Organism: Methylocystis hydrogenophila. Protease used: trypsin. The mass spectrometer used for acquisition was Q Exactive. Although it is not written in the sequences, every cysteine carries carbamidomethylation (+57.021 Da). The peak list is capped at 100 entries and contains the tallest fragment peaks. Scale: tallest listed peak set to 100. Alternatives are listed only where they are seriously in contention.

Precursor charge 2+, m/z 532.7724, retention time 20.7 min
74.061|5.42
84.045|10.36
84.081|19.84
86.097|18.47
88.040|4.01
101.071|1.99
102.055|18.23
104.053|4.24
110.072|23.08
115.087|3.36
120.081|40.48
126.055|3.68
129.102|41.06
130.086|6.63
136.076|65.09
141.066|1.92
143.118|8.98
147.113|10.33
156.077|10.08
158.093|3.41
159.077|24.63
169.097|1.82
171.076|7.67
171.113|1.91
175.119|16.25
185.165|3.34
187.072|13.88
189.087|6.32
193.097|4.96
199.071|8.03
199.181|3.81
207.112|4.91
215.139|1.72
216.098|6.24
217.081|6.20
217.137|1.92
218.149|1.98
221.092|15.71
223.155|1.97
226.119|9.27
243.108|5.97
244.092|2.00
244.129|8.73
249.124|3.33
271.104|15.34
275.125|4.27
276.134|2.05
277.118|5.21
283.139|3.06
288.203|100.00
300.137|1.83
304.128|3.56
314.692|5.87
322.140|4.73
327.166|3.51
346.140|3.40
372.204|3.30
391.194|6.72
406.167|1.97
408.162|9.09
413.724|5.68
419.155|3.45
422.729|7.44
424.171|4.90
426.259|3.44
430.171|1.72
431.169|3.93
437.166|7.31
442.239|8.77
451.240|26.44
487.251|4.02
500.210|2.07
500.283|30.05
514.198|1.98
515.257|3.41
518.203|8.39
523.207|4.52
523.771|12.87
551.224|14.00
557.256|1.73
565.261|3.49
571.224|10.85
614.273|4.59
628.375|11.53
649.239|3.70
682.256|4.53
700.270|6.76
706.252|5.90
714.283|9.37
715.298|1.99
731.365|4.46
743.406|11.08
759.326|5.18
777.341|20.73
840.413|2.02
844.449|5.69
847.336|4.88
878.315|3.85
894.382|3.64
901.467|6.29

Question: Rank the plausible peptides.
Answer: YGTDKPDLR
P(correct): 99%

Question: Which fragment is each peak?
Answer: 74.061 [T immonium], 84.081 [K-NH3 immonium], 86.097 [L/I immonium], 88.040 [D immonium], 136.076 [Y immonium], 141.066 [int. GT-H2O], 158.093 [y1-NH3], 159.077 [int. GT], 175.119 [y1], 189.087 [int. TD-CO], 193.097 [a2], 199.071 [int. TD-H2O], 217.081 [int. TD], 221.092 [b2], 244.129 [int. DK], 288.203 [y2], 304.128 [b3-H2O], 314.692 [y5(2+)], 322.140 [b3], 372.204 [y6(2+)], 413.724 [y7-H2O(2+)], 419.155 [b4-H2O], 422.729 [y7(2+)], 437.166 [b4], 442.239 [y8-H2O(2+)], 451.240 [y8(2+)], 500.283 [y4], 523.771 [parent-H2O(2+)], 565.261 [b5], 628.375 [y5], 743.406 [y6], 759.326 [b7-H2O], 777.341 [b7], 844.449 [y7], 901.467 [y8]

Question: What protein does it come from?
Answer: Aspartate--tRNA(Asp/Asn) ligase (aspS, A0ABX6EJ27, Methylocystis rosea), residues 286 to 294.

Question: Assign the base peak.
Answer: Assignment for m/z 288.203: y2, i.e. the last 2 residues (LR), charge 1+.

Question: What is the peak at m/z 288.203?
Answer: Identity of m/z 288.203: y2 - the last 2 residues (LR), charge 1+.

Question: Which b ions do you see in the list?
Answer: b2, b3, b4, b5 and b7.